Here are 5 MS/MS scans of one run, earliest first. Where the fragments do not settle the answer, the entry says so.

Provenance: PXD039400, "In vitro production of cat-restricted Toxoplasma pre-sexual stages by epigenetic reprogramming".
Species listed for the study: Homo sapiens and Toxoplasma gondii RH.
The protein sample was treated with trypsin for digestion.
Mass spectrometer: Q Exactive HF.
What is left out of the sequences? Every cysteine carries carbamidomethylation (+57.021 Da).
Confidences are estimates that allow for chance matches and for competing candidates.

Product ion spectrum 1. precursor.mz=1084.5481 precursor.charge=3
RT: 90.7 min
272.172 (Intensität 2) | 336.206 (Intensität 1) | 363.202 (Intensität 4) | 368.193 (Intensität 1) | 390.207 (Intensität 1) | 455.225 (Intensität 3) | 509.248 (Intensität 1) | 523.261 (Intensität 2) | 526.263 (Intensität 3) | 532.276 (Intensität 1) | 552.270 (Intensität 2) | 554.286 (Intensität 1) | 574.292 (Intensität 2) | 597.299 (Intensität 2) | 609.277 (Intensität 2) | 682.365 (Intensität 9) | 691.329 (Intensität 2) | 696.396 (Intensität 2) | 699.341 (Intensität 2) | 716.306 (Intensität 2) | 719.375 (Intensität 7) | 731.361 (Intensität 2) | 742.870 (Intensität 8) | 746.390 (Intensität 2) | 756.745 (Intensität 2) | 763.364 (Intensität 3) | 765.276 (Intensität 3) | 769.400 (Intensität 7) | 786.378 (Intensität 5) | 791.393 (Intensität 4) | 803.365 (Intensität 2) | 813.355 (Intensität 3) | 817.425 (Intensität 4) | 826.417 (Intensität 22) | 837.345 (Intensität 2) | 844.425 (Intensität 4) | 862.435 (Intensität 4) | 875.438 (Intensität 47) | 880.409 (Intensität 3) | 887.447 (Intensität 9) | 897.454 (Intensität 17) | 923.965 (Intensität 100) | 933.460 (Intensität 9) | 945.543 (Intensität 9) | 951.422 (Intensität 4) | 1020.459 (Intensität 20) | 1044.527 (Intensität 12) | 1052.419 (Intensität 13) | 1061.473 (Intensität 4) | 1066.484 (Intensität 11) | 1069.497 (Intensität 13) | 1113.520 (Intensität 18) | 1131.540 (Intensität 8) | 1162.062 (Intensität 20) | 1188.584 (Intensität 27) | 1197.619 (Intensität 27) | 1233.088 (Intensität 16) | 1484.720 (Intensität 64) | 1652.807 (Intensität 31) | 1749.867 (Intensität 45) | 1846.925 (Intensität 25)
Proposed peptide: no reliable match
Observed mass: 3250.622 Da

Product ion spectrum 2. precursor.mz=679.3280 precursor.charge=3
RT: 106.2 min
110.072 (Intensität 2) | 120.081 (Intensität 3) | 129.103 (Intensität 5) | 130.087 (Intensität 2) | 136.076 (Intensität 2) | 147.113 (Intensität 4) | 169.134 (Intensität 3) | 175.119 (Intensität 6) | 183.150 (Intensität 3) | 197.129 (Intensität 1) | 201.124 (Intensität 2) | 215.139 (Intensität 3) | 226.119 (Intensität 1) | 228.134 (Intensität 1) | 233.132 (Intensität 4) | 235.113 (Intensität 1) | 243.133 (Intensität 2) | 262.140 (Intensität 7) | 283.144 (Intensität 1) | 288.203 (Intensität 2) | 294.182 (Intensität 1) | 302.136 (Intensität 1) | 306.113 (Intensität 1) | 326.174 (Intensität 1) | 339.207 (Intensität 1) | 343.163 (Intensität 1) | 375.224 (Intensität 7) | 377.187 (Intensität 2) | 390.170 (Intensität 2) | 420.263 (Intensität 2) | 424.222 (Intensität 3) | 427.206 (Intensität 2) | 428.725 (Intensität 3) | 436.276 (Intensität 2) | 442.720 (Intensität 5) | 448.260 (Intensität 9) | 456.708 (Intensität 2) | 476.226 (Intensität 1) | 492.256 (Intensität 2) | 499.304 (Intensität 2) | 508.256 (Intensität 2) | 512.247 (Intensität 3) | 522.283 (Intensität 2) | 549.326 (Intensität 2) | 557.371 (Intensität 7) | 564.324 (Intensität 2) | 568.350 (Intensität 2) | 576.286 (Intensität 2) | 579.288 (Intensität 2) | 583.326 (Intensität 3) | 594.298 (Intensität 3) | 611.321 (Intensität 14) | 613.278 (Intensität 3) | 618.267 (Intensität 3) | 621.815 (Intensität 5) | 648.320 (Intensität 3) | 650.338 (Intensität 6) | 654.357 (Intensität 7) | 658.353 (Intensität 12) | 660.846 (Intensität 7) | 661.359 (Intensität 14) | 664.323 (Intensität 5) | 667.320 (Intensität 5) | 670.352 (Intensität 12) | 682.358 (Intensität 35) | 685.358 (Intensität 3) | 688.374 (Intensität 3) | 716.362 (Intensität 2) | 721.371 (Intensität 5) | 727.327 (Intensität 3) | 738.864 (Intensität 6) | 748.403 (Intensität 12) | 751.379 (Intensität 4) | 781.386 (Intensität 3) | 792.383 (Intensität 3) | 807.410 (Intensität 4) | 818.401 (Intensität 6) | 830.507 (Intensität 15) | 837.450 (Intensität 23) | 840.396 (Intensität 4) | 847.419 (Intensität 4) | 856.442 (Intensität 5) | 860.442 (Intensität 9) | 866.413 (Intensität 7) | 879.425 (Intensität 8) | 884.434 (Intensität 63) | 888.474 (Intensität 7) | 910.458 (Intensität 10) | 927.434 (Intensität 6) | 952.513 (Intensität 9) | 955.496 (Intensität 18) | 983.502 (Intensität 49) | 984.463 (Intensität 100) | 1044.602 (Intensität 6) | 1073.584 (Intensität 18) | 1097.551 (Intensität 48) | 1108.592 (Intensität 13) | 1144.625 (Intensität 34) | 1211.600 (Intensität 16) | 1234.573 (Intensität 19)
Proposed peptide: M[Oxidation]IEAVQNHIGSLNW[Dioxidation]GYR
ID confidence: 85%
Chemical formula: C88H134N26O28S
Monoisotopic mass: 2034.9582 Da
Precursor error: +2.0 ppm
Species: Homo sapiens
Observed mass: 2034.962 Da
Residues the ladder does not order: M1-E3, A4-V5, Q6-N7, W14-Y16
Explained peaks: 110.072 (immonium H) | 136.076 (immonium Y) | 175.119 (y1+) | 197.129 (b2-CH4SO+) | 233.132 (a2+) | 326.174 (b3-CH4SO+) | 390.170 (b3+) | 613.278 (y4+) | 727.327 (y5+) | 738.864 (y12++) | 840.396 (y6+) | 879.425 (y15-H2O++) | 927.434 (y7+) | 984.463 (y8+) | 1097.551 (y9+) | 1234.573 (y10+)

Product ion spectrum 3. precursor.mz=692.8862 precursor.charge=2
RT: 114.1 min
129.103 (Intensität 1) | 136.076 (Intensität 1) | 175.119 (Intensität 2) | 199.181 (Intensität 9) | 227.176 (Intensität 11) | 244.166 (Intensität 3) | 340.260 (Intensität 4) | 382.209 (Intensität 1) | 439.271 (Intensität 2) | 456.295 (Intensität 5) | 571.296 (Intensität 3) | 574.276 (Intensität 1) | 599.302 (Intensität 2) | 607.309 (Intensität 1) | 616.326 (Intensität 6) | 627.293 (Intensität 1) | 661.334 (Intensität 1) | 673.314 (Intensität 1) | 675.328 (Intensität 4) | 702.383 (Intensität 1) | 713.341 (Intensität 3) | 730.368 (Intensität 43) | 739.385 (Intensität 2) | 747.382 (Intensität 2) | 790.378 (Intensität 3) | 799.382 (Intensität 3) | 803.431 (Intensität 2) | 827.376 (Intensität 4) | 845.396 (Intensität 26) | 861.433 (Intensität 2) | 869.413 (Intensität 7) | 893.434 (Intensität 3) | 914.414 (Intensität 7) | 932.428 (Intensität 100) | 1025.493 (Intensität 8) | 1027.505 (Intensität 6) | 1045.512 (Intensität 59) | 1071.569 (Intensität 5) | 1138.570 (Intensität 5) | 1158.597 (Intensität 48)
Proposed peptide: LIIISN[Deamidated]NCPALR
ID confidence: 99%
Chemical formula: C60H105N17O18S
Monoisotopic mass: 1383.7544 Da
Precursor error: +2.5 ppm
Species: Toxoplasma gondii
Observed mass: 1383.758 Da
Residues the ladder does not order: P9-L11
Explained peaks: 175.119 (y1+) | 199.181 (a2+) | 227.176 (b2+) | 340.260 (b3+) | 439.271 (y4-NH3+) | 456.295 (y4+) | 599.302 (y5-NH3+) | 616.326 (y5+) | 713.341 (y6-NH3+) | 730.368 (y6+) | 845.396 (y7+) | 914.414 (y8-H2O+) | 932.428 (y8+) | 1027.505 (y9-H2O+) | 1045.512 (y9+) | 1158.597 (y10+)

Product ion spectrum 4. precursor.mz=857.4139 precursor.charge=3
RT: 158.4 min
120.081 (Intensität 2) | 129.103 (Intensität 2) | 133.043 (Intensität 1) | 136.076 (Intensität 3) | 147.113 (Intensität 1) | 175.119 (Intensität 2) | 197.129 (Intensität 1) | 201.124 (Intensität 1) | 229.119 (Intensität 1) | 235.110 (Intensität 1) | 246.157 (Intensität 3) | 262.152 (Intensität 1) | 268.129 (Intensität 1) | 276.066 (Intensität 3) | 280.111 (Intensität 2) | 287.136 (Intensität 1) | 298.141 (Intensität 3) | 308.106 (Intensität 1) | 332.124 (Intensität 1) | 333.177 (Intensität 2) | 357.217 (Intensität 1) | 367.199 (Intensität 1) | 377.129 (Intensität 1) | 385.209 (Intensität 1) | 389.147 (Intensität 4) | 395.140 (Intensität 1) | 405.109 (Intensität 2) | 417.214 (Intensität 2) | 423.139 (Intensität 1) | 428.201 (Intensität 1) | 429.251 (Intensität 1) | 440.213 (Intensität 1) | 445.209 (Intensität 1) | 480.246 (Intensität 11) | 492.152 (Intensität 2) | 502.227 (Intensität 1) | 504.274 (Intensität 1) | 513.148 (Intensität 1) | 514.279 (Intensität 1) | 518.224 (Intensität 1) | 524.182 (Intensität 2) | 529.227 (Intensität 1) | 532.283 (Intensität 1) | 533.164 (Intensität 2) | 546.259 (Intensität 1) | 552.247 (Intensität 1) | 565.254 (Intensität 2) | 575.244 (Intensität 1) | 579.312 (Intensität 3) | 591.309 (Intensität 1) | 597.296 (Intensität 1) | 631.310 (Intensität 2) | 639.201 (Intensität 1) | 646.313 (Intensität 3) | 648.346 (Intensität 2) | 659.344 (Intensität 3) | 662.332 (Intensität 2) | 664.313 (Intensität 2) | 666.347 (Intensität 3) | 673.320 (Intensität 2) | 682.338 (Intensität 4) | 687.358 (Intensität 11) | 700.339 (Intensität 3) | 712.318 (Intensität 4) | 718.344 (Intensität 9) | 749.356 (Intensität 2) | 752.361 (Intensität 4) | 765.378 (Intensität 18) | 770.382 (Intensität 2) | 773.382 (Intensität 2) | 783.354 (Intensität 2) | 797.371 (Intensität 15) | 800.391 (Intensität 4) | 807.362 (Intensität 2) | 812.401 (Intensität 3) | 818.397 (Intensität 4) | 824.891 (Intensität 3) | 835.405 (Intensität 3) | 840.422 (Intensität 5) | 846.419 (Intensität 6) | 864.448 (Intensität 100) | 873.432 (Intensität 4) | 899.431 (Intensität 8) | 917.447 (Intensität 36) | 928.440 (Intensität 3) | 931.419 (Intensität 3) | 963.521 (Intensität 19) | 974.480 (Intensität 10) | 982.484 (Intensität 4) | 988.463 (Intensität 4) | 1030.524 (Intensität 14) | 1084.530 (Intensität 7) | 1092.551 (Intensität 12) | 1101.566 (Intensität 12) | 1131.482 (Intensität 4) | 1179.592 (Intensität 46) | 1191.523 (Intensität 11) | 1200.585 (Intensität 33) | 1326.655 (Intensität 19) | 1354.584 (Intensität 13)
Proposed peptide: EEDPGKEYATAYIALGSNLQGDAR at M+2
ID confidence: 90%
Chemical formula: C110H170N30O41
Monoisotopic mass: 2567.2140 Da
Species: Toxoplasma gondii
Observed mass: 2569.220 Da (M+2 peak)
Residues the ladder does not order: E1-A11, G16-S17, Q20-D22
Explained peaks: 136.076 (immonium Y) | 175.119 (y1+) | 246.157 (y2+) | 529.227 (y5-NH3+) | 546.259 (y5+) | 659.344 (y6+) | 773.382 (y7+) | 899.431 (y9-H2O+) | 917.447 (y9+) | 1030.524 (y10+) | 1084.530 (y11-NH3+) | 1101.566 (y11+) | 1191.523 (b11+) | 1354.584 (b12+)

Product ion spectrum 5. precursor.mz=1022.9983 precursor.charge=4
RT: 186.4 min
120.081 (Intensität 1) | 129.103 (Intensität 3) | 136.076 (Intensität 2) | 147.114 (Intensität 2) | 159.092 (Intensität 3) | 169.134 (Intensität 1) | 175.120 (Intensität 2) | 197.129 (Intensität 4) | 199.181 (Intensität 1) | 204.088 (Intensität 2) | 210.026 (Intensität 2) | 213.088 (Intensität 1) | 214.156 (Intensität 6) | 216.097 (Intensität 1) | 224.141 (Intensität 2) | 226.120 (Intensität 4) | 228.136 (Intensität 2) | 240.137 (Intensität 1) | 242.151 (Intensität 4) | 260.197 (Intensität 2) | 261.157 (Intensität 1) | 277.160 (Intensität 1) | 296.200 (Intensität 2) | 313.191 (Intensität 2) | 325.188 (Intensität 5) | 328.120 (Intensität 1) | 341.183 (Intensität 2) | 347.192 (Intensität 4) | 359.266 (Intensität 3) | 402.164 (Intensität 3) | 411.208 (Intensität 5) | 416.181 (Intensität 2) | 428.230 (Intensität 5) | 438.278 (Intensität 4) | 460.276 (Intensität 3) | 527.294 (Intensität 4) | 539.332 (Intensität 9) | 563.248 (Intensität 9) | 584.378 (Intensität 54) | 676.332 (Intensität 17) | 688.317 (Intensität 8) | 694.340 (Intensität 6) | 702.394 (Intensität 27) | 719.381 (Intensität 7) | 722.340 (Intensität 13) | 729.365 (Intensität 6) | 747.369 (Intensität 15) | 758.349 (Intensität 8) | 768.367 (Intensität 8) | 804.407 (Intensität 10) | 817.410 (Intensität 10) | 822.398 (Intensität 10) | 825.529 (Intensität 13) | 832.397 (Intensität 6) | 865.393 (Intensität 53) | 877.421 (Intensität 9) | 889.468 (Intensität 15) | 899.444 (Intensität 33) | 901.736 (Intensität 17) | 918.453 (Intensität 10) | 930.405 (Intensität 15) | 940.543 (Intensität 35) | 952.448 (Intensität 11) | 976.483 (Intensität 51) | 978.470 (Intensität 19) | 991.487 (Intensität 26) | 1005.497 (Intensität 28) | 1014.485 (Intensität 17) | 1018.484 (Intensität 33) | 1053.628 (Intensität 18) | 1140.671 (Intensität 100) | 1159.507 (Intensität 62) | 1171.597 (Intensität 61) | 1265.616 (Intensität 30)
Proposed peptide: QLWYDDDVKRPDTN[Deamidated]GEGSAGEKEEEVSLDQLPQVIK
ID confidence: 85%
Other contenders: QLWYDDDVKRPDTNGEGSAGEKEEEVSLDQLPQVIK at M+1, probability 5%
Chemical formula: C176H274N46O66
Monoisotopic mass: 4087.9498 Da
Precursor error: +3.5 ppm
Observed mass: 4087.964 Da
Residues the ladder does not order: Q1-L2, Y4-N14, G15-E16, G17-V26, Q30-L31, P32-Q33
Explained peaks, assuming the first: 129.103 (y1-H2O+) | 136.076 (immonium Y) | 147.114 (y1+) | 159.092 (immonium W) | 213.088 (internal PD) | 214.156 (a2+) | 216.097 (internal GSA) | 224.141 (b2-H2O+) | 226.120 (internal PQ) | 228.136 (internal QV) | 242.151 (b2+) | 260.197 (y2+) | 325.188 (internal PQV) | 359.266 (y3+) | 411.208 (b3-NH3+) | 428.230 (b3+) | 584.378 (y5+) | 688.317 (b5-H2O+) | 719.381 (y20+++) | 825.529 (y7+) | 865.393 (b14-H2O++) | 940.543 (y8+) | 1018.484 (parent-H2O++++) | 1053.628 (y9+) | 1140.671 (y10+) | 1159.507 (b21-NH3++) | 1171.597 (y22++)